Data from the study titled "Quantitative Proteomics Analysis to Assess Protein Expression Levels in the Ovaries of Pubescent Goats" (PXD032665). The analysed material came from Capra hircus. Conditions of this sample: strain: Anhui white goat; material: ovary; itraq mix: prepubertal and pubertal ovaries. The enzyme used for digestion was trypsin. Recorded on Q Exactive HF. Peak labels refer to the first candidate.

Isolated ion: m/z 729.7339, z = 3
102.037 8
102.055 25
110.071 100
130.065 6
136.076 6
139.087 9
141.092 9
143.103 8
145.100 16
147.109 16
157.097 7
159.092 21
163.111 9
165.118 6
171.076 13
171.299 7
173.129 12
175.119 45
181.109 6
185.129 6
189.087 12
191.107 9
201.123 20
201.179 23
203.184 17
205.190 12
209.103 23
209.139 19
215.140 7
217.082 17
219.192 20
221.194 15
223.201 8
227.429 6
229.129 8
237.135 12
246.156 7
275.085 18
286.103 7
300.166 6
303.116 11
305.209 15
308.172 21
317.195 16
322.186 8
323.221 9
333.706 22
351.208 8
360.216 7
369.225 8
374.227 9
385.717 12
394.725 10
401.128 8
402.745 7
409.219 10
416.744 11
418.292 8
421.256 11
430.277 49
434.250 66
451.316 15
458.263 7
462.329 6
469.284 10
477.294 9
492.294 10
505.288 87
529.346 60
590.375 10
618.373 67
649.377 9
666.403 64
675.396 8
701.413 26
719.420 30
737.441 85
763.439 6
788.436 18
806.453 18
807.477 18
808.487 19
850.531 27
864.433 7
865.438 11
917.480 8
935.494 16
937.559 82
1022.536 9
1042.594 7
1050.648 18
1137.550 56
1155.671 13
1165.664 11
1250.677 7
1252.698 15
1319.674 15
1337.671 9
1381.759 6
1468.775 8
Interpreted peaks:
m/z 175.119: y1
m/z 246.156: y2
m/z 317.195: y3
m/z 430.277: y4
m/z 529.346: y5
m/z 666.403: y6
m/z 333.706: y6^2
m/z 737.441: y7
m/z 369.225: y7^2
m/z 850.531: y8
m/z 937.559: y9
m/z 469.284: y9^2
m/z 1050.648: y10
m/z 1165.664: y11
m/z 1252.698: y12
m/z 1381.759: y13
m/z 1468.775: y14
m/z 434.250: b1
m/z 505.288: b2
m/z 618.373: b3
m/z 719.420: b4
m/z 806.453: b5
m/z 935.494: b6
m/z 1022.536: b7
m/z 1137.550: b8
m/z 1337.671: b10
m/z 229.129: y2-NH3
m/z 300.166: y3-NH3
m/z 649.377: y6-NH3
m/z 701.413: b4-H2O
m/z 788.436: b5-H2O
m/z 917.480: b6-H2O
m/z 1319.674: b10-H2O
m/z 477.294: a2
m/z 590.375: a3
m/z 171.076: int. TS-H2O
m/z 173.129: int. IS-CO
m/z 181.109: int. AH-CO
m/z 185.129: int. AL
m/z 189.087: int. TS
m/z 201.123: int. IS
m/z 209.103: int. AH
m/z 209.139: int. HV-CO
m/z 215.140: int. LT
m/z 217.082: int. SE
m/z 237.135: int. HV
m/z 308.172: int. AHV
m/z 322.186: int. IAH
m/z 409.219: int. SIAH
m/z 421.256: int. IAHV
m/z 102.055: imm. E
m/z 110.071: imm. H
Shortlist:
* [+304.2054]-EALTSESDISIAHVLAAR - secure
Modified residues: an iTRAQ 8-plex tag on the N-terminus
Mass error: -2.3 ppm
Intensity explained: 72%
Backbone bonds with an ion: 17 of 17